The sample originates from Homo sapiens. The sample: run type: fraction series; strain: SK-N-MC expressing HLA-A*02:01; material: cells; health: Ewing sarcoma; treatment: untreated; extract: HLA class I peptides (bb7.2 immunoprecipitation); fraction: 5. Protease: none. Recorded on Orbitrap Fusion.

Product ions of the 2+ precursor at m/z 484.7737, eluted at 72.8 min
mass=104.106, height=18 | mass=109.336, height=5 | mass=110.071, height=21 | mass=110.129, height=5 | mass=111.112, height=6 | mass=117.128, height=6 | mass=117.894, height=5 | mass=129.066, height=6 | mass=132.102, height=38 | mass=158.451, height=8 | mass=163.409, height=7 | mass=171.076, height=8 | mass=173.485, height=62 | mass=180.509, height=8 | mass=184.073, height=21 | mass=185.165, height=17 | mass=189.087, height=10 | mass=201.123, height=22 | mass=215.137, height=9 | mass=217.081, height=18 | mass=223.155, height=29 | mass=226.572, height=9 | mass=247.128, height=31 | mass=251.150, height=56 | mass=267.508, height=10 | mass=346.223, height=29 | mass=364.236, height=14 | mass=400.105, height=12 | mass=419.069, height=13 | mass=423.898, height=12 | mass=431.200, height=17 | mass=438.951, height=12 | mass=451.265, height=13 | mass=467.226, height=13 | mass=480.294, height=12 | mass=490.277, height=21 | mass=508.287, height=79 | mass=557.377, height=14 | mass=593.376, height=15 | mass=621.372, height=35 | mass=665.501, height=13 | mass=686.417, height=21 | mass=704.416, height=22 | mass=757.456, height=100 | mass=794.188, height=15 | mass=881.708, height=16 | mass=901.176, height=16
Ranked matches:
  HLLSGITDL, firm
Modified residues: none | Molecular formula: C43H73N11O14 | Mass error: -1.0 ppm | Share of listed intensity explained: 50% | Cleavages seen: 7 of 8 | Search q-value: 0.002 | Neutral mass: 967.533 Da
Assignments:
mass=104.106, height=18 = unknown | mass=109.336, height=5 = unknown | mass=110.071, height=21 = immonium H | mass=110.129, height=5 = unknown | mass=111.112, height=6 = unknown | mass=117.128, height=6 = unknown | mass=117.894, height=5 = unknown | mass=129.066, height=6 = unknown | mass=132.102, height=38 = y1 | mass=158.451, height=8 = unknown | mass=163.409, height=7 = unknown | mass=171.076, height=8 = unknown | mass=173.485, height=62 = unknown | mass=180.509, height=8 = unknown | mass=184.073, height=21 = unknown | mass=185.165, height=17 = unknown | mass=189.087, height=10 = int(TD-CO) | mass=201.123, height=22 = int(LS) | mass=215.137, height=9 = int(IT) | mass=217.081, height=18 = int(TD) | mass=223.155, height=29 = a2 | mass=226.572, height=9 = unknown | mass=247.128, height=31 = y2 | mass=251.150, height=56 = b2 | mass=267.508, height=10 = unknown | mass=346.223, height=29 = b3-H2O | mass=364.236, height=14 = b3 | mass=400.105, height=12 = unknown | mass=419.069, height=13 = unknown | mass=423.898, height=12 = unknown | mass=431.200, height=17 = unknown | mass=438.951, height=12 = unknown | mass=451.265, height=13 = b4 | mass=467.226, height=13 = unknown | mass=480.294, height=12 = a5 | mass=490.277, height=21 = b5-H2O | mass=508.287, height=79 = b5 | mass=557.377, height=14 = unknown | mass=593.376, height=15 = a6 | mass=621.372, height=35 = b6 | mass=665.501, height=13 = unknown | mass=686.417, height=21 = unknown | mass=704.416, height=22 = b7-H2O | mass=757.456, height=100 = unknown | mass=794.188, height=15 = unknown | mass=881.708, height=16 = unknown | mass=901.176, height=16 = unknown